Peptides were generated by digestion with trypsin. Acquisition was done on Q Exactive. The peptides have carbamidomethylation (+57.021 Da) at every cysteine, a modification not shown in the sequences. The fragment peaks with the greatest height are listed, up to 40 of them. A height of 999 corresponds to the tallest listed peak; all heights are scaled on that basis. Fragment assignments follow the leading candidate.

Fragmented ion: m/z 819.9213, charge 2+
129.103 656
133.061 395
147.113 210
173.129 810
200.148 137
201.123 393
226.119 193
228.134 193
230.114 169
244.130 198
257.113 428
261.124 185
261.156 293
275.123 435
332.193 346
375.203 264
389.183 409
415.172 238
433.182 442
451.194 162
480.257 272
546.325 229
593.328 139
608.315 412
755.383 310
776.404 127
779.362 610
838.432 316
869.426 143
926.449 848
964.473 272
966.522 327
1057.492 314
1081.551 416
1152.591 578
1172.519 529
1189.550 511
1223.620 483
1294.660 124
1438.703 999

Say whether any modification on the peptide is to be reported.
Nope.

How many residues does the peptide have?
Residue count: 16.

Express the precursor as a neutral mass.
M = (m/z − 1.00728) × 2 = 1637.828 Da.

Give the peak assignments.
y_1-H2O = 129.10, y_1 = 147.11, a_2 = 173.13, b_2 = 201.12, int. SAA = 230.11, y_2-NH3 = 244.13, y_2 = 261.16, y_3 = 332.19, y_5 = 546.33, y_15(2+) = 776.40, y_7 = 838.43, b_10 = 964.47, y_8 = 966.52, y_9 = 1081.55, y_10 = 1152.59, y_11 = 1223.62, y_12 = 1294.66

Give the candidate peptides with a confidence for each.
SLGSAAADKYETLANK [confident]

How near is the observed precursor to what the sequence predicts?
The mass error is +1.2 ppm, as the calculated m/z is 819.9203.

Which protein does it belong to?
Treponemal membrane protein A (tmpA, P29721, Treponema phagedenis), residues 95 to 110 (other genes whose proteins hold it: 1).

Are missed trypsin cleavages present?
No cut occurred after K9, so the count is 1.

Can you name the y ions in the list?
y1, y2, y3, y5, y7, y8, y9, y10, y11, y12 and y15.